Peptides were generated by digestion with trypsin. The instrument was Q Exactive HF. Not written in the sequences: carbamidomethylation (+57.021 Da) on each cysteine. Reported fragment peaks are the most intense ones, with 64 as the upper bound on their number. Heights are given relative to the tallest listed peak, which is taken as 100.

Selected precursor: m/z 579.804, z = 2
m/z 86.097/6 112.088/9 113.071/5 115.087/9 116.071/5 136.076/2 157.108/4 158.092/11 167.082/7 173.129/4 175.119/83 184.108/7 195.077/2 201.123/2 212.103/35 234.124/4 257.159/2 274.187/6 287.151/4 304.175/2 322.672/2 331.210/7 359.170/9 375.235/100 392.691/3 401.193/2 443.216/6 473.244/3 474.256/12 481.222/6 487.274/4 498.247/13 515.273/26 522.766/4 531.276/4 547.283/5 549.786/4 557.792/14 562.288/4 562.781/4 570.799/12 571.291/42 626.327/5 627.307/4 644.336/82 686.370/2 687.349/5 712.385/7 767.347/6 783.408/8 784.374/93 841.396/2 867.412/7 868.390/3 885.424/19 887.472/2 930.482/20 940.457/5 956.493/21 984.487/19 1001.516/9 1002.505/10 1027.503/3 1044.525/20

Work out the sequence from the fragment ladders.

Neutral mass 1157.593 Da (precursor m/z 579.804, 2+).

y-ion ladder, read starting at the C-terminus, from H2O plus a proton (19.018):
y1 175.119: +156.101 = R
y2 274.187: +99.068 = V
y3 375.235: +101.048 = T
y5 547.283: +172.048 = a gap that fits D + G (order open)
y6 644.336: +97.053 = P
From the end of the y ladder to the whole peptide (MH+): 514.26 = a gap, left open

From a start of one proton (1.007), the b ions read from the N-terminal end:
b2 212.103: +211.096 = a gap that fits N + P (order open)
b3 359.170: +147.067 = F
b4 515.273: +156.103 = R
b? 784.374: +269.101 = a gap, left open
b? 885.424: +101.050 = T
b? 984.487: +99.063 = V
The last b ion falls 156.10 short of MH+ minus water, which corresponds to R

Result: <gap 211.096>FRP<gap 172.048>TVR, incomplete where a mass is shown.

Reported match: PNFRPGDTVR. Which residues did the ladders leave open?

Gap 211.096 -> PN (211.096)
Gap 172.048 -> GD (172.048)
Total: 1157.594 Da calculated, 1157.593 Da from the precursor.

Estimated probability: 0.99
Fragment assignments:
175.119: y1
274.187: y2
375.235: y3
547.283: y5
644.336: y6
322.672: y6++
474.256: y8++
531.276: y9++
212.103: b2
359.170: b3
515.273: b4
784.374: b7
392.691: b7++
885.424: b8
443.216: b8++
984.487: b9
157.108: y1-H2O
158.092: y1-NH3
257.159: y2-NH3
626.327: y6-H2O
627.307: y6-NH3
783.408: y7-NH3
930.482: y8-NH3
1044.525: y9-NH3
522.766: y9-NH3++
195.077: b2-NH3
498.247: b4-NH3
767.347: b7-NH3
867.412: b8-H2O
868.390: b8-NH3
184.108: a2
487.274: a4
956.493: a9
570.799: precursor-H2O++
571.291: precursor-NH3++
173.129: internal TV-CO
201.123: internal TV
304.175: internal FR
112.088: imm(R-NH3)